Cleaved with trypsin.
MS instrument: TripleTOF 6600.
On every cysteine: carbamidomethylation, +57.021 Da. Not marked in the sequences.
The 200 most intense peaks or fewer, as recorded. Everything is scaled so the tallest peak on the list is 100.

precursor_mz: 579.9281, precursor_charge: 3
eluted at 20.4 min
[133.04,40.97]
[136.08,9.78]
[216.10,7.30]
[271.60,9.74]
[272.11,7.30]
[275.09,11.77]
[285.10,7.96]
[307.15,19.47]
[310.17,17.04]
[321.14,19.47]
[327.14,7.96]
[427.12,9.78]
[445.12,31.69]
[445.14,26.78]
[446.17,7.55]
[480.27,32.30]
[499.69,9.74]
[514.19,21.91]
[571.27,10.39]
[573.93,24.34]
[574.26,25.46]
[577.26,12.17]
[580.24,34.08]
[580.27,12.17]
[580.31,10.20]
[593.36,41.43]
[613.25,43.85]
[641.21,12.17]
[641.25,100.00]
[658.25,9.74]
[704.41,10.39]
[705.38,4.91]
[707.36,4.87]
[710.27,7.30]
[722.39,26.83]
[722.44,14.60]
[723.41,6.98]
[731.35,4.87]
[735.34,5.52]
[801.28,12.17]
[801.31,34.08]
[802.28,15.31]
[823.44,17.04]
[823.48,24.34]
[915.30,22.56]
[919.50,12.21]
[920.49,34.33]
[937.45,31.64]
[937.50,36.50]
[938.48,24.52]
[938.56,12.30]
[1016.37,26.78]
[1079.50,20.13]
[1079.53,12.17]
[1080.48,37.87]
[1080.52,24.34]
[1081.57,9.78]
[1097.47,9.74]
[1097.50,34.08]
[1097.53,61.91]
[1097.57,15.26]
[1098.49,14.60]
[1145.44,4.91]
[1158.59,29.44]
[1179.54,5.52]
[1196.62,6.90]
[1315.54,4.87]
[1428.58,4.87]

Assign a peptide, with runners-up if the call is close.
HM[Oxidation]CPVCNTELGLYK (prob. 0.99)

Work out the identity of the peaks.
imm. C(cam)	133.04
imm. Y	136.08
int NT	216.10
b4++	271.60
b2	285.10
y2	310.17
b3-H2O	427.12
b3	445.12
y4	480.27
b8-H2O++	499.69
precursor-H2O+++	573.93
precursor-H2O+++ isotope	574.26
y5	593.36
a5	613.25
b5	641.25
b11++	658.25
y6-H2O	704.41
y6-NH3	705.38
y6	722.39
b6	801.28
y7	823.44
y8-H2O	919.50
y8-NH3	920.49
y8	937.50
b8	1016.37
y9-H2O	1079.53
y9-NH3	1080.52
y9	1097.53
b9	1145.44
y10	1196.62
b11	1315.54
b12	1428.58